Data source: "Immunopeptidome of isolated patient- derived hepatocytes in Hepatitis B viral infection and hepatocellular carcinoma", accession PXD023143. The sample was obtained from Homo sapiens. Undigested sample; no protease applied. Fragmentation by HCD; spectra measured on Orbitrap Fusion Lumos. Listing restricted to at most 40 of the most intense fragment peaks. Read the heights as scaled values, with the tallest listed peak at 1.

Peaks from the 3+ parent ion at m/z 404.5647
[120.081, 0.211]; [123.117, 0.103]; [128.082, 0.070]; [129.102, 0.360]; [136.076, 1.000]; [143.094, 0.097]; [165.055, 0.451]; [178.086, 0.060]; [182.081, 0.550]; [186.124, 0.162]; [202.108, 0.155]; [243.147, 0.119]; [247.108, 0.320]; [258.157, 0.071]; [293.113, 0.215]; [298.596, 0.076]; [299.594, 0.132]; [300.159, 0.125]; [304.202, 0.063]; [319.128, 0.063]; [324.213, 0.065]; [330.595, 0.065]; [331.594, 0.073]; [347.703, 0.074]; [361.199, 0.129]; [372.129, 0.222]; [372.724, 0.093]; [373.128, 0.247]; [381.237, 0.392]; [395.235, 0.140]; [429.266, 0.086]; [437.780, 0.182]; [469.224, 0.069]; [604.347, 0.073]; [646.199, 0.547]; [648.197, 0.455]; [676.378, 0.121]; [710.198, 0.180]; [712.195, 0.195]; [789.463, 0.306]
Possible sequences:
1) GKYKQALLQY (fairly high)
Chemical formula: C57H90N14O15; Bonds covered: 4 of 9; Protein match: Peptidyl-prolyl cis-trans isomerase FKBP4 (FKBP4, Q02790); Position in protein: 284-293; Species: Homo sapiens; Observed mass: 1210.672 Da
Ions assigned: 182.081 = y1, 186.124 = b2, 676.378 = b6, 789.463 = b7, 395.235 = b7^2, 293.113 = y2-NH3, 136.076 = imm Y